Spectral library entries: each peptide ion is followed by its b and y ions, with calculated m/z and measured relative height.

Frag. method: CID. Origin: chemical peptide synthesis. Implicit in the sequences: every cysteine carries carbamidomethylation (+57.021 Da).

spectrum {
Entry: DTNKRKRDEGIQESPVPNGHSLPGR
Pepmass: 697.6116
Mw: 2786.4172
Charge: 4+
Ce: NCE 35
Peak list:
217.0819:1 b2
230.1135:1 b4(2+)
232.1404:1 y2
241.8014:1 y7(3+)
248.4768:1 b6(3+)
265.1583:1 y5(2+)
279.8157:1 y8(3+)
300.5105:1 b7(3+)
308.1641:1 b5(2+)
312.1666:2 y9(3+)
329.1932:11 y3
331.1248:1 b3
333.6877:6 y6(2+)
338.8528:1 b8(3+)
345.1894:3 y10(3+)
362.1985:4 y7(2+)
372.2116:1 b6(2+)
406.5510:2 y12(3+)
419.2199:2 y8(2+)
442.2773:10 y4
450.2621:17 b7(2+)
459.2198:14 b4
467.7463:26 y9(2+)
481.2551:2 b12(3+)
492.2514:1 y14(3+)
507.7756:19 b8(2+)
517.2805:2 y10(2+)
524.2692:4 b13(3+)
529.3093:31 y5
548.9532:1 y16(3+)
553.2799:10 b14(3+)
565.8069:2 y11(2+)
572.2969:7 b9(2+)
585.6309:16 b15(3+)
600.8076:4 b10(2+)
609.3229:5 y12(2+)
615.3209:4 b5
630.3098:4 y18(3+)
657.3497:7 b11(2+)
666.3682:16 y6
673.8442:3 y13(2+)
682.3435:8 y19(3+)
689.0189:35 b18(3+)
708.0261:3 b19(3+)
721.3790:5 b12(2+)
723.3896:9 y7
737.8735:3 y14(2+)
743.4158:2 b6
753.7123:4 b20(3+)
777.0755:13 y21(3+)
782.7230:7 b21(3+)
785.9003:9 b13(2+)
794.4155:2 y15(2+)
819.7738:2 y22(3+)
820.4177:35 b22(3+)
822.9263:5 y16(2+)
829.4163:13 b14(2+)
837.4326:8 y8
877.9426:5 b15(2+)
887.4476:9 y17(2+)
891.4707:1 y24(3+)
899.5170:3 b7
927.4769:100 b16(2+)
934.4854:31 y9
944.9610:1 y18(2+)
976.0032:3 b17(2+)
1014.5439:2 b8
1033.0247:5 b18(2+)
1033.5537:8 y10
1061.5354:13 b19(2+)
1130.0648:1 b20(2+)
1130.6066:2 y11
1143.5865:1 b9
1173.5809:1 b21(2+)
1200.6080:1 b10
1217.6385:1 y12
1230.1229:1 b22(2+)
1278.6493:1 b23(2+)
1313.6920:1 b11
1336.7024:1 y24(2+)
1346.6812:1 y13
1441.7506:1 b12
1474.7397:1 y14
1570.7932:1 b13
1657.8252:1 b14
}

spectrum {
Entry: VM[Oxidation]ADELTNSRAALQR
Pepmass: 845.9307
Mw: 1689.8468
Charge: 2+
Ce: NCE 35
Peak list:
247.1111:1 b2
303.1775:2 y2
318.1482:1 b3
401.2381:1 y7(2+)
416.2616:4 y3
433.1751:1 b4
458.2596:4 y8(2+)
487.2987:12 y4
508.7834:5 y9(2+)
558.3358:14 y5
562.2177:2 b5
565.3254:26 y10(2+)
567.2664:4 b10(2+)
629.8467:100 y11(2+)
638.3035:1 b12(2+)
675.3018:7 b6
687.3602:4 y12(2+)
694.8456:2 b13(2+)
714.4370:14 y6
722.8788:6 y13(2+)
776.3495:1 b7
796.3965:10 y14(2+)
801.4689:14 y7
890.3924:1 b8
915.5119:1 y8
977.4244:1 b9
1016.5596:2 y9
1129.6437:5 y10
1133.5255:5 b10
1204.5626:3 b11
1258.6863:1 y11
1275.5997:2 b12
1373.7131:1 y12
1388.6838:3 b13
1444.7502:1 y13
1516.7424:13 b14
}

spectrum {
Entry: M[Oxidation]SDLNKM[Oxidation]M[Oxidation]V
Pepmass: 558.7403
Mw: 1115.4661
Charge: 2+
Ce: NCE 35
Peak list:
235.0747:14 b2
265.1216:15 y2
350.1017:18 b3
353.1654:2 b6(2+)
384.1931:2 y6(2+)
412.1570:20 y3
426.6831:11 b7(2+)
441.7066:3 y7(2+)
463.1857:20 b4
485.2226:3 y8(2+)
500.2008:100 b8(2+)
540.2520:38 y4
577.2286:12 b5
654.2949:35 y5
705.3236:12 b6
767.3790:16 y6
852.3590:24 b7
882.4059:18 y7
969.4380:3 y8
999.3944:1 b8
}

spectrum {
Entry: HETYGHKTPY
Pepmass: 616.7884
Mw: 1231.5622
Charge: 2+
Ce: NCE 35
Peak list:
182.0812:1 y1
267.1088:11 b2
279.1339:67 y2
323.1714:1 y5(2+)
363.1537:2 b6(2+)
368.1565:3 b3
380.1816:20 y3
427.2012:8 b7(2+)
433.2138:1 y7(2+)
477.7250:20 b8(2+)
483.7376:1 y8(2+)
508.2766:9 y4
526.2514:8 b9(2+)
531.2198:5 b4
548.2589:10 y9(2+)
588.2413:100 b5
645.3355:2 y5
702.3569:5 y6
725.3002:11 b6
853.3951:44 b7
865.4203:3 y7
954.4428:39 b8
966.4680:21 y8
1051.4956:1 b9
1095.5105:4 y9
}

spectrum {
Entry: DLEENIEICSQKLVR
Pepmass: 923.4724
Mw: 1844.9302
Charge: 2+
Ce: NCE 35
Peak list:
274.1874:3 y2
358.1609:6 b3
387.2714:13 y3
445.7475:1 y7(2+)
487.2035:5 b4
502.2895:3 y8(2+)
515.3664:12 y4
566.8108:5 y9(2+)
601.2464:10 b5
623.3528:4 y10(2+)
643.4250:7 y5
680.3743:27 y11(2+)
714.3304:25 b6
730.3403:31 b12(2+)
730.4570:31 y6
744.8956:35 y12(2+)
786.8823:1 b13(2+)
809.4169:29 y13(2+)
836.4166:1 b14(2+)
843.3730:12 b7
865.9589:58 y14(2+)
890.4877:82 y7
956.4571:6 b8
1003.5717:58 y8
1116.4878:7 b9
1132.6143:100 y9
1203.5198:1 b10
1245.6984:20 y10
1331.5784:2 b11
1359.7413:15 y11
1459.6733:1 b12
1488.7839:4 y12
1572.7574:5 b13
1617.8265:1 y13
1671.8258:8 b14
1730.9105:1 y14
}

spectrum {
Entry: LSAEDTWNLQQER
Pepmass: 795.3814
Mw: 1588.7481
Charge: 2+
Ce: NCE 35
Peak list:
272.1605:1 b3
304.1616:11 y2
394.2065:1 y6(2+)
401.2031:7 b4
432.2201:44 y3
487.2462:1 y7(2+)
516.2300:11 b5
537.7700:1 y8(2+)
560.2787:100 y4
595.2834:1 y9(2+)
617.2777:12 b6
659.8047:3 y10(2+)
673.3628:40 y5
695.3233:29 y11(2+)
738.8393:6 y12(2+)
787.4057:86 y6
803.3570:6 b7
917.4000:13 b8
973.4850:55 y7
1030.4840:24 b9
1074.5327:38 y8
1158.5426:22 b10
1189.5596:40 y9
1286.6012:11 b11
1318.6022:10 y10
1389.6393:6 y11
1415.6438:13 b12
1476.6714:1 y12
}

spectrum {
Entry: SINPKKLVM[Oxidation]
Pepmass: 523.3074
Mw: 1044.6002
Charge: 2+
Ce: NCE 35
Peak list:
166.0532:14 y1
201.1234:16 b2
265.1216:6 y2
315.1663:9 b3
317.7014:3 y5(2+)
366.2278:9 y6(2+)
378.2057:1 y3
391.2502:15 b7(2+)
412.2191:1 b4
423.2493:100 y7(2+)
440.7844:6 b8(2+)
479.7914:7 y8(2+)
506.3007:11 y4
540.3140:1 b5
634.3956:6 y5
668.4090:5 b6
731.4484:66 y6
781.4930:11 b7
845.4913:21 y7
880.5615:31 b8
958.5754:1 y8
}

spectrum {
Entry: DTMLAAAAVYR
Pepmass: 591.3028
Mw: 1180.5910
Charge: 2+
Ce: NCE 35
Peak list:
175.1190:2 y1
217.0819:4 b2
290.1661:1 y5(2+)
338.1823:49 y2
348.1224:20 b3
361.2032:1 y7(2+)
437.2507:51 y3
461.2065:39 b4
483.2655:20 y9(2+)
508.2878:69 y4
532.2435:51 b5
579.3250:63 y5
603.2807:29 b6
650.3621:84 y6
674.3178:52 b7
721.3992:100 y7
745.3549:44 b8
834.4832:30 y8
844.4233:46 b9
965.5237:9 y9
1007.4866:10 b10
1066.5714:1 y10
}

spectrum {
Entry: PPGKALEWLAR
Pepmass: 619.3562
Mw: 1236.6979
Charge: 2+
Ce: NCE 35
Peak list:
175.1190:1 y1
195.1128:1 b2
226.1368:1 b5(2+)
246.1561:2 y2
252.1343:1 b3
282.6788:1 b6(2+)
347.2001:1 b7(2+)
359.2401:2 y3
380.2292:7 b4
394.2267:1 y6(2+)
429.7452:1 y7(2+)
440.2398:1 b8(2+)
451.2664:1 b5
493.7927:7 y8(2+)
496.7818:1 b9(2+)
522.3035:9 y9(2+)
532.3004:1 b10(2+)
545.3195:18 y4
564.3504:3 b6
570.8298:100 y10(2+)
674.3621:12 y5
693.3930:8 b7
787.4461:19 y6
858.4832:31 y7
879.4723:1 b8
986.5782:4 y8
992.5564:3 b9
1043.5996:12 y9
1063.5935:5 b10
1140.6523:10 y10
}

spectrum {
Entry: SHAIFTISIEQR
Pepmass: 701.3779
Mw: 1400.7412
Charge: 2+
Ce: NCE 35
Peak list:
225.0982:29 b2
296.1353:54 b3
303.1775:8 y2
329.1714:5 b6(2+)
373.2138:3 y6(2+)
409.2194:33 b4
429.2294:4 b8(2+)
432.2201:19 y3
497.2718:8 y8(2+)
545.3042:18 y4
550.2928:7 b10(2+)
556.2878:38 b5
589.3324:7 y10(2+)
614.3220:15 b11(2+)
632.3362:61 y5
657.3355:49 b6
745.4203:32 y6
770.4196:21 b7
846.4680:58 y7
857.4516:13 b8
970.5356:7 b9
993.5364:100 y8
1099.5782:11 b10
1106.6205:37 y9
1177.6576:61 y10
1227.6368:6 b11
}

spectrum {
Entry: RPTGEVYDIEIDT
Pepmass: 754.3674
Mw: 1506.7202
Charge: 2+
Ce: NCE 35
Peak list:
235.0925:3 y2
254.1611:1 b2
348.1765:3 y3
355.2088:1 b3
402.2060:1 b7(2+)
412.2303:1 b4
459.7194:8 b8(2+)
477.2191:7 y4
516.2615:7 b9(2+)
541.2729:2 b5
580.7828:67 b10(2+)
590.3032:3 y5
637.3248:73 b11(2+)
640.3413:10 b6
694.8383:100 b12(2+)
705.3301:2 y6
803.4046:9 b7
868.3934:4 y7
918.4316:13 b8
967.4619:1 y8
1031.5156:42 b9
1096.5045:1 y9
1153.5259:1 y10
1160.5582:51 b10
1254.5736:1 y11
1273.6423:25 b11
1351.6263:1 y12
1388.6692:1 b12
}

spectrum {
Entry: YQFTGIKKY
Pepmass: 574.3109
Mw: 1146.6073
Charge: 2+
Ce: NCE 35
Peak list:
182.0812:3 y1
276.1812:2 y4(2+)
292.1292:57 b2
304.6920:1 y5(2+)
310.1761:17 y2
355.2158:1 y6(2+)
428.7500:5 y7(2+)
438.2711:14 y3
439.1976:13 b3
483.7740:37 b8(2+)
492.7793:32 y8(2+)
540.2453:3 b4
551.3552:6 y4
597.2667:2 b5
608.3766:16 y5
709.4243:30 y6
710.3508:18 b6
838.4457:10 b7
856.4927:100 y7
966.5407:8 b8
984.5513:5 y8
}

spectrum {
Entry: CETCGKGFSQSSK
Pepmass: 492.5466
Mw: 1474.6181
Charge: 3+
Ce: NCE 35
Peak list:
147.1128:1 y1
161.0921:1 y3(2+)
225.1214:1 y4(2+)
234.1448:1 y2
268.6374:1 y5(2+)
290.0805:8 b2
321.1768:2 y3
342.1716:2 y6(2+)
368.6413:1 b6(2+)
370.6823:1 y7(2+)
391.1282:3 b3
397.1520:1 b7(2+)
434.7298:2 y8(2+)
449.2354:3 y4
463.2405:10 y9(2+)
470.6862:3 b8(2+)
514.2022:1 b9(2+)
536.2675:12 y5
543.2559:18 y10(2+)
551.1589:1 b4
578.2315:1 b10(2+)
593.7797:100 y11(2+)
608.1803:2 b5
621.7476:2 b11(2+)
658.3010:10 y12(2+)
665.2635:3 b12(2+)
683.3359:10 y6
736.2753:1 b6
740.3574:12 y7
793.2968:1 b7
868.4523:1 y8
925.4738:1 y9
940.3652:1 b8
1027.3972:1 b9
1085.5044:1 y10
1155.4558:1 b10
}

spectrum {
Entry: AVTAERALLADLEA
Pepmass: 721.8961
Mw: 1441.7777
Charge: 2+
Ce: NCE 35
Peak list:
219.0975:3 y2
272.1605:1 b3
332.1816:6 y3
343.1976:1 b4
350.1928:1 b7(2+)
447.2086:21 y4
463.2769:3 b9(2+)
472.2402:1 b5
486.2797:1 y9(2+)
498.7955:3 b10(2+)
518.2457:21 y5
556.3090:15 b11(2+)
586.3195:1 y11(2+)
612.8510:30 b12(2+)
628.3413:6 b6
631.3297:27 y6
636.8433:2 y12(2+)
677.3723:88 b13(2+)
686.3776:3 y13(2+)
699.3784:11 b7
744.4138:4 y7
812.4625:51 b8
815.4509:2 y8
925.5466:69 b9
971.5520:3 y9
996.5837:100 b10
1100.5946:2 y10
1111.6106:27 b11
1171.6317:1 y11
1224.6947:22 b12
1272.6794:1 y12
1353.7373:1 b13
1371.7478:1 y13
}